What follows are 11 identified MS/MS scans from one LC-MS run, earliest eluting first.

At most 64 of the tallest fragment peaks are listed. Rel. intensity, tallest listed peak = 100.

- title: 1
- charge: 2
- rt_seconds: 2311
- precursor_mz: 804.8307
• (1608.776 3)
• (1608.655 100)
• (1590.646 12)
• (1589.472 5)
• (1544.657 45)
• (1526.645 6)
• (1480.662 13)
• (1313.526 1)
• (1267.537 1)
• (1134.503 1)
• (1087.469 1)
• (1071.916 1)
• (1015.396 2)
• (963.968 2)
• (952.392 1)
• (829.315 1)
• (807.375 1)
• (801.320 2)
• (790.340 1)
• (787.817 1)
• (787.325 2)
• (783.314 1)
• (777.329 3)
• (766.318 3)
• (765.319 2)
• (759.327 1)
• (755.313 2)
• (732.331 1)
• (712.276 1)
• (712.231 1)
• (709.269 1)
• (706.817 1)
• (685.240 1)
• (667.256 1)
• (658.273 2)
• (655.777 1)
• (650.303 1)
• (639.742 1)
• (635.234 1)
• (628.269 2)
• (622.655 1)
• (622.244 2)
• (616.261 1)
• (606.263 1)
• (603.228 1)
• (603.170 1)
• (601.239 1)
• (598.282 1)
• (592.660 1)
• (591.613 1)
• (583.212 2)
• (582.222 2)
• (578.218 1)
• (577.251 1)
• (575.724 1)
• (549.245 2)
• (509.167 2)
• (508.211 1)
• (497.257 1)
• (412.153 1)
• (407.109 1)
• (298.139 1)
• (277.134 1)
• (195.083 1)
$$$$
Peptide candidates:
1. HGTDDGM[+15.9949]VWM[+15.9949]NWK (90%)
Explained peaks: y10 = 1313.526, b6 = 583.212, b8 = 829.315, b9 = 1015.396, y4-NH3 = 577.251, y9-CH4SO = 1134.503, b7-H2O = 712.231, b8-CH4SO = 765.319, a8 = 801.320, precursor = 1608.655

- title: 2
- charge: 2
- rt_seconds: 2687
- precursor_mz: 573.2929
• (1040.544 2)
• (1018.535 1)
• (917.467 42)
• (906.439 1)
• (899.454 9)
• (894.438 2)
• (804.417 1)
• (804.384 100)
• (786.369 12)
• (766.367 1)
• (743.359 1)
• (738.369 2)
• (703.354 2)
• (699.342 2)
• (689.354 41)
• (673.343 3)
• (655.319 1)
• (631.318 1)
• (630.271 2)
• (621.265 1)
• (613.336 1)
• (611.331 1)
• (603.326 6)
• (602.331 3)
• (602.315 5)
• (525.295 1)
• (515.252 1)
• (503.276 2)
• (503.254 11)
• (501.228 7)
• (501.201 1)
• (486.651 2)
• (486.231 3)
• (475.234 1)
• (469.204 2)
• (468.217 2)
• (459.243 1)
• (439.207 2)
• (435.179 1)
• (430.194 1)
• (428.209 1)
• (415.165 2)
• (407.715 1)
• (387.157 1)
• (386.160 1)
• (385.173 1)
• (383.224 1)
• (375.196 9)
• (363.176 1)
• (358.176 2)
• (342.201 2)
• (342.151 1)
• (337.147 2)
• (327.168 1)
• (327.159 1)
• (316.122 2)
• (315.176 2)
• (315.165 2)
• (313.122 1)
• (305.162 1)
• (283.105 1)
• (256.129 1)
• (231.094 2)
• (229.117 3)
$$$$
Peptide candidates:
1. DLIDSVQAER (99%)
Explained peaks: y3 = 375.196, y4 = 503.254, y5 = 602.331, y6 = 689.354, y7 = 804.384, y8 = 917.467, b2 = 229.117, b3 = 342.201, y3-NH3 = 358.176, y4-NH3 = 486.231, y7-H2O = 786.369, y8-H2O = 899.454, internal SVQ = 315.165, internal VQAE = 428.209, internal DSVQ = 430.194

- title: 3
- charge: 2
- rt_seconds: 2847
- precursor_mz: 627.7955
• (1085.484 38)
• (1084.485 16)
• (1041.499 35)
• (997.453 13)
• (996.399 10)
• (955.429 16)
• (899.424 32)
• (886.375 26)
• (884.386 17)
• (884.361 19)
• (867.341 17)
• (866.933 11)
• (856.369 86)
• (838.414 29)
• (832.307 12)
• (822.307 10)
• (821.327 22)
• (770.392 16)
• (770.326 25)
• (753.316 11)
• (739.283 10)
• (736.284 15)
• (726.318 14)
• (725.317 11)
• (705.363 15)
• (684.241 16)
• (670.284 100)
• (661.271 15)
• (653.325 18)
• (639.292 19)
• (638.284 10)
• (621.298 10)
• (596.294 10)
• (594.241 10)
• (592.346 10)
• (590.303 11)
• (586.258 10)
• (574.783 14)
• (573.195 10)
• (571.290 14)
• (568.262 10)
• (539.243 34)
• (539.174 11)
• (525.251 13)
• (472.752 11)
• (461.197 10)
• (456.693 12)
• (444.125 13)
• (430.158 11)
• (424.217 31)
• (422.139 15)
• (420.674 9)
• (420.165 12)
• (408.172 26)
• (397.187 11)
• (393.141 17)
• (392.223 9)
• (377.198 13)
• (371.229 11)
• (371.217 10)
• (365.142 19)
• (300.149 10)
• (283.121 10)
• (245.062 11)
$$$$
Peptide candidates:
1. VASLNMNFC[+57.0215]AK (90%)
Explained peaks: y4 = 525.251, y5 = 639.292, y6 = 770.326, y7 = 884.386, y8 = 997.453, y9 = 1084.485, b4 = 371.229, y6-NH3 = 753.316, y7-NH3 = 867.341

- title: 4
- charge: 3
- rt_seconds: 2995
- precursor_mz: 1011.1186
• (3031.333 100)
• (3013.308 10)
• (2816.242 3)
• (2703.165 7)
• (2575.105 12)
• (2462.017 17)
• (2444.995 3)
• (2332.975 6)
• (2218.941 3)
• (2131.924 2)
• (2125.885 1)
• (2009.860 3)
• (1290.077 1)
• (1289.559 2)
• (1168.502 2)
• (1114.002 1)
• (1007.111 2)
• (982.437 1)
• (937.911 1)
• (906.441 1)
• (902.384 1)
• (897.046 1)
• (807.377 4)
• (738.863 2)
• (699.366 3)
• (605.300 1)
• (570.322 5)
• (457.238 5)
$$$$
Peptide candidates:
1. SGALQIENSEESDQGKYEC[+57.0215]VAMNSAGTR (90%)
Explained peaks: y6 = 605.300, y8 = 807.377, y9 = 906.441, y20 = 2218.941, y21 = 2332.975, y22 = 2462.017, y23 = 2575.105, y24 = 2703.165, y25 = 2816.242, b5 = 457.238, b6 = 570.322, b7 = 699.366, b19 = 2125.885, y22-NH3 = 2444.995, precursor = 3031.333

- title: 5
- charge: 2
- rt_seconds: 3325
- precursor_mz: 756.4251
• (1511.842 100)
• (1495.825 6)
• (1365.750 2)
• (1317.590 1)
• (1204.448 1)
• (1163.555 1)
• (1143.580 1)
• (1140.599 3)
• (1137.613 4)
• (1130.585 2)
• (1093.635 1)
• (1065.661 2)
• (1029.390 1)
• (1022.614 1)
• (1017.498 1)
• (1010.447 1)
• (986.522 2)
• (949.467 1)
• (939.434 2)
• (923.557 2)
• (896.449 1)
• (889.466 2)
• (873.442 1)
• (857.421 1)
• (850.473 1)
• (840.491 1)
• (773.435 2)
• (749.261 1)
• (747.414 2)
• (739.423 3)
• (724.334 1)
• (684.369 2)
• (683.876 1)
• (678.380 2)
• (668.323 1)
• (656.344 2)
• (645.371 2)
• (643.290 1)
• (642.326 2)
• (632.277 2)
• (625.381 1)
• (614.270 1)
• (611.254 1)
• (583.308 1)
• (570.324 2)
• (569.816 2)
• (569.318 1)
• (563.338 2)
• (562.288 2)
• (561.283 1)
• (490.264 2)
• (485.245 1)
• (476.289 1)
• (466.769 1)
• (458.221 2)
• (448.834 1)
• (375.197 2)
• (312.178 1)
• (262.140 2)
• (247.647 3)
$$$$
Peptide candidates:
1. RKPLEDVLADLDK (90%)
Explained peaks: y2 = 262.140, y5 = 561.283, y7 = 773.435, y9 = 1017.498, y10 = 1130.585, y12²⁺ = 678.380, b6 = 739.423, b8²⁺ = 476.289, b9 = 1022.614, b10 = 1137.613, b10²⁺ = 569.318, b12 = 1365.750, precursor-H2O²⁺ = 747.414, precursor = 1511.842

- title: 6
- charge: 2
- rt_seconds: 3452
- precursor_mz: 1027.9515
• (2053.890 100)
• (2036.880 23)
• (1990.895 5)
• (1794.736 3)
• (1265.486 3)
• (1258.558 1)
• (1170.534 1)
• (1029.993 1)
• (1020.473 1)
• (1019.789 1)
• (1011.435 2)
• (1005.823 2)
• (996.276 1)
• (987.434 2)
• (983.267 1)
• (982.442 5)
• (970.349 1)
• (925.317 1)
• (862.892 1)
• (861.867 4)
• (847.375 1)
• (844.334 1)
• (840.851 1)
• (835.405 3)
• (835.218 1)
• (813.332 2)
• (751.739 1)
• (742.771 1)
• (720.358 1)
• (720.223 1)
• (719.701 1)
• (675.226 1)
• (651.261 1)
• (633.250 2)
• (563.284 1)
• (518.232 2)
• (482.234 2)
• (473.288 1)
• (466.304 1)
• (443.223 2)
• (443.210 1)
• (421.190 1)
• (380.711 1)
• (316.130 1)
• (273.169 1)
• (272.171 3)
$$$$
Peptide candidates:
1. QGFSGSSFQFM[+15.9949]SGQAGYPR (90%)
Explained peaks: y2 = 272.171, y5 = 563.284, y8 = 835.405, y9 = 982.442, y16²⁺ = 861.867, b7 = 651.261, b3-NH3 = 316.130, b7-H2O = 633.250

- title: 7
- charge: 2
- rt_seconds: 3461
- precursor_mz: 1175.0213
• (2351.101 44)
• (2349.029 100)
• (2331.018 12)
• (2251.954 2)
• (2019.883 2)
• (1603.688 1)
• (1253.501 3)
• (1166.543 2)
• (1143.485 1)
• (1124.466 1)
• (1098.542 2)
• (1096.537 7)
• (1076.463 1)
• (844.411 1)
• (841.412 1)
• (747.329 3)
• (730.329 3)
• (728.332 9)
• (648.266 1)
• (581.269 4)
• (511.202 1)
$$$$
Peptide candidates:
1. VTEC[+57.0215]GTVM[+15.9949]TEEPGTIFYENR (90%)
Explained peaks: y4 = 581.269, y5 = 728.332, y6 = 841.412, y9 = 1096.537, y17 = 2019.883, b6 = 648.266, b7 = 747.329, b10 = 1124.466, b11 = 1253.501, b15-H2O = 1603.688, precursor = 2349.029

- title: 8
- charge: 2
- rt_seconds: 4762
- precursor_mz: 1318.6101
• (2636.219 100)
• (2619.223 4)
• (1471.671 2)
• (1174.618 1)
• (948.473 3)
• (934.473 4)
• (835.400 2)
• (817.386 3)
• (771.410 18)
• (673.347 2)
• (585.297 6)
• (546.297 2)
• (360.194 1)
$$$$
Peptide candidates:
1. GLEWVSYISSDGGSTYYPQSVQGR (90%)
Explained peaks: y3 = 360.194, y5 = 546.297, y7 = 771.410, y8 = 934.473, b5 = 585.297, b7 = 835.400, b8 = 948.473, b7-H2O = 817.386, precursor = 2636.219

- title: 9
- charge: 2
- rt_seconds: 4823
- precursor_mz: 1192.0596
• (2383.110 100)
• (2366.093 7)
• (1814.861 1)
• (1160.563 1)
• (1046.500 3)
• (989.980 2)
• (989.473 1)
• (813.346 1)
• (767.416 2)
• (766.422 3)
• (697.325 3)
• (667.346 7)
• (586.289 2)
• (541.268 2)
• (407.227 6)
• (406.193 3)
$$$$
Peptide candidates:
1. YELYQDQDNFTTVVM[+15.9949]LPYK (90%)
Explained peaks: y3 = 407.227, y5 = 667.346, y6 = 766.422, y15 = 1814.861, y16²⁺ = 989.473, b3 = 406.193, b5 = 697.325, precursor = 2383.110, y16²⁺ M+1 = 989.980

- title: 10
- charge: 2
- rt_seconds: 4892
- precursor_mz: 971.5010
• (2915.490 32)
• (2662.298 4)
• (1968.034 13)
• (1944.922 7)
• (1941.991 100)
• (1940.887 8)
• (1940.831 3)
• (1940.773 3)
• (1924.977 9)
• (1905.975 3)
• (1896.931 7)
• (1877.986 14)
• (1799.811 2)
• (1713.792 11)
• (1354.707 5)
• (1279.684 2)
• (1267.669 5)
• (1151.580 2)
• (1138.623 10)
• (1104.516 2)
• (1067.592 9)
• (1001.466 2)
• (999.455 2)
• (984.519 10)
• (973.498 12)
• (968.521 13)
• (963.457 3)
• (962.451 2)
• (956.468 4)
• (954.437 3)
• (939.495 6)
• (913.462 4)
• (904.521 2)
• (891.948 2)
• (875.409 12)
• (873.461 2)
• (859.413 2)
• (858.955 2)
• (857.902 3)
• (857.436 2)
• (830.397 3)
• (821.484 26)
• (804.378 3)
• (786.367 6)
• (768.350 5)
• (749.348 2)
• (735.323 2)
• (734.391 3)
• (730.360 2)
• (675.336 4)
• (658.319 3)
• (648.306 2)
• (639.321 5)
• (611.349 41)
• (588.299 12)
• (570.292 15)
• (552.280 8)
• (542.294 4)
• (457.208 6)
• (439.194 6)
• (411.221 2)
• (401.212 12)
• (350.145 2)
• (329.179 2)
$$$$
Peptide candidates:
1. EPFTLSEAVM[+15.9949]PIPLPER (99%)
Explained peaks: y3 = 401.212, y5 = 611.349, y7 = 821.484, y8 = 968.521, y9 = 1067.592, y10 = 1138.623, y11 = 1267.669, y12 = 1354.707, y13²⁺ = 734.391, b5 = 588.299, b6 = 675.336, b7 = 804.378, b8 = 875.409, y8-CH4SO = 904.521, b4-H2O = 457.208, b5-H2O = 570.292, b7-H2O = 786.367, b9-H2O = 956.468, precursor-CH4SO²⁺ = 939.495, precursor = 1941.991

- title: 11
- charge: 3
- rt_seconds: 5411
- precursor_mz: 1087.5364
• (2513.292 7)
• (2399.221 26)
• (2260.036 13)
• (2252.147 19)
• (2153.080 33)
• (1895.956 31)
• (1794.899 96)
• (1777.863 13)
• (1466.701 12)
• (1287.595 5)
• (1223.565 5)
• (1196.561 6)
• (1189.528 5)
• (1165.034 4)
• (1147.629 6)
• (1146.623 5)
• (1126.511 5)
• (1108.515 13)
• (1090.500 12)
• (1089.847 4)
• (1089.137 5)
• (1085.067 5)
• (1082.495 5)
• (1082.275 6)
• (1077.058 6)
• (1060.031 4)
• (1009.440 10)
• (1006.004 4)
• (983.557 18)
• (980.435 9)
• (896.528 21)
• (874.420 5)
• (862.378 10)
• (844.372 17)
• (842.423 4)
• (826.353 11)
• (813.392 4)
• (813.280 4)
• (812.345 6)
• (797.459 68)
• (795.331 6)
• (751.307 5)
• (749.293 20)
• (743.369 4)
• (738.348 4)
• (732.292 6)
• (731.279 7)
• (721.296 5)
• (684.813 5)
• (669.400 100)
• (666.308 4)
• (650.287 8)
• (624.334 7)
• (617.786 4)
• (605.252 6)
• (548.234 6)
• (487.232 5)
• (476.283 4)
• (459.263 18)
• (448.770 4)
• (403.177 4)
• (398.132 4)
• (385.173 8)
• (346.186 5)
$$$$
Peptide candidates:
1. DVTSDSGSIFVSGLTPGTEYTYSVQPIINGR (99%)
Explained peaks: y3 = 346.186, y4 = 459.263, y6 = 669.400, y7 = 797.459, y8 = 896.528, y8²⁺ = 448.770, y9 = 983.557, y10 = 1146.623, y11²⁺ = 624.334, y16 = 1794.899, y17 = 1895.956, y20 = 2153.080, y20²⁺ = 1077.058, y21 = 2252.147, y22 = 2399.221, b4 = 403.177, b6 = 605.252, b8 = 749.293, b9 = 862.378, b10 = 1009.440, b11 = 1108.515, b15 = 1466.701, y16-NH3 = 1777.863, b4-H2O = 385.173, b8-H2O = 731.279, b9-H2O = 844.372, b11-H2O = 1090.500, b22-H2O = 2260.036, a8 = 721.296, internal PGTEY = 548.234, y10 M+1 = 1147.629

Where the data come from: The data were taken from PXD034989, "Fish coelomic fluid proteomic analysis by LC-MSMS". Whole fluids stacked on NuPAGE gel and in-gel trypsin digested; HPLC fractions digested in solution. nanoLC on Aurora C18 column with 120 min (fluids) or 40 min (fractions) gradient, timsTOF Pro PASEF DDA. Cleavage enzyme: trypsin. The spectra were recorded on timsTOF Pro.